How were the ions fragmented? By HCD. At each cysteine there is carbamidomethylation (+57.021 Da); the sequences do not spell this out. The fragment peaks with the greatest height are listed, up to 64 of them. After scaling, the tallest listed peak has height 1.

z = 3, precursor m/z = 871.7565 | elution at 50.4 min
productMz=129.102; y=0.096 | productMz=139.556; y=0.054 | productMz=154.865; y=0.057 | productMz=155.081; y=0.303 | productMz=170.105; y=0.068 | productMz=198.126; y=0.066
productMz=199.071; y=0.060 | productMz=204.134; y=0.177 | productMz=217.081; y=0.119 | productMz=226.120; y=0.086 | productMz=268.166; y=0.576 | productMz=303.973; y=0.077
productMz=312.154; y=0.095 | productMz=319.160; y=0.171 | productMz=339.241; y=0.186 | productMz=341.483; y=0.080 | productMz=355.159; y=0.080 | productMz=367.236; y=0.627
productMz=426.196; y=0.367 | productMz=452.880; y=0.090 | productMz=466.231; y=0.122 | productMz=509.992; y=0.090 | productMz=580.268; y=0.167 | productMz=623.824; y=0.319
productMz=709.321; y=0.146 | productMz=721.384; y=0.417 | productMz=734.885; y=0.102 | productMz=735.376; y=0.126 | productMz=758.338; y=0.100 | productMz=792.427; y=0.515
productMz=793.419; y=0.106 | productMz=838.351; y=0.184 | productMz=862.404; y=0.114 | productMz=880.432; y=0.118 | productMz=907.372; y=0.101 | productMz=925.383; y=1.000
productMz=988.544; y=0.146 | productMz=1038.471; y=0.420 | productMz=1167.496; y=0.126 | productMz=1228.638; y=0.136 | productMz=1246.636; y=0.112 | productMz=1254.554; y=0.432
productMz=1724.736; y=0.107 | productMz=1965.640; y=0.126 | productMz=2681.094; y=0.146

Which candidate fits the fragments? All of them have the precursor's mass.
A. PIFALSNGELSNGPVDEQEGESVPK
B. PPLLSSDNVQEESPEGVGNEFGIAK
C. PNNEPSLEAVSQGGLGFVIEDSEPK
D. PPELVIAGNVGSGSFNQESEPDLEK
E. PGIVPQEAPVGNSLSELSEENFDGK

The answer is E. The matched b and y ions number 0 for A, 1 for B, 0 for C, 0 for D and 18 for E.

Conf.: 90%
Fragment annotation: 129.102 -> y1-H2O; 155.081 -> b2; 199.071 -> int(SE-H2O); 204.134 -> y2; 217.081 -> int(SE); 226.120 -> int(PQ); 268.166 -> b3; 319.160 -> y3; 339.241 -> a4; 355.159 -> y6²⁺; 367.236 -> b4; 426.196 -> int(PQEA); 466.231 -> y4; 580.268 -> y5; 709.321 -> y6; 721.384 -> b7; 792.427 -> b8; 838.351 -> y7; 907.372 -> y8-H2O; 925.383 -> y8; 988.544 -> b10; 1038.471 -> y9; 1167.496 -> y10; 1228.638 -> b13-H2O; 1246.636 -> b13; 1254.554 -> y11